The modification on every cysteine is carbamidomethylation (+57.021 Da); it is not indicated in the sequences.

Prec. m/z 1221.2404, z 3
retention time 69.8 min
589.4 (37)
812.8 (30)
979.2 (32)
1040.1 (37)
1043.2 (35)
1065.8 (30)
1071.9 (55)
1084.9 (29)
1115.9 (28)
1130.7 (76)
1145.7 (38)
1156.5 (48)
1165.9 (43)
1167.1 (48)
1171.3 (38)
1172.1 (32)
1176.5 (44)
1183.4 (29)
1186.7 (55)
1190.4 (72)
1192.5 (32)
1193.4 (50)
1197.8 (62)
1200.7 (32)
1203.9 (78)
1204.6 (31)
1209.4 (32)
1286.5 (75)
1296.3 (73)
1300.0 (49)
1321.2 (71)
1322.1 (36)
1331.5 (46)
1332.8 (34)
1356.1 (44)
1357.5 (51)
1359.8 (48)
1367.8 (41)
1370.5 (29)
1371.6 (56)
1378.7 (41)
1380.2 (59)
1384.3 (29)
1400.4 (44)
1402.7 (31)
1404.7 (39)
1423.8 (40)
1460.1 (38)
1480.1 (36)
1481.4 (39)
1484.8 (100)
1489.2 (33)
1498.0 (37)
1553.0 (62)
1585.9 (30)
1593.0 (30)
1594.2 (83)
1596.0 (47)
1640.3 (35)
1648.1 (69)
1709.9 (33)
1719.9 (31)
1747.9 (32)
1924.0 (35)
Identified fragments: 1193.4 is y12, 1378.7 is y14, 1165.9 is y23++, 1402.7 is b15, 1331.5 is b14 or y26++
Top candidate: VGSAEETAALAAFLASEEASYITGQQISADGGSMKSI at M+1
Est. probability: 40%
Also possible: -
Measured neutral mass: 3660.699 Da (M+1 peak)

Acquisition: The sample was prepared from Bacillus subtilis subsp. subtilis str. 168. Sample conditions: strain: 168 trp+; material: cells (intracellular proteins); extract: Arg-C digest; method: LTQ Orbitrap Elite, CID. Fragment ions were generated by CID. Fragments were measured at unit resolution, so match them within 0.5 m/z.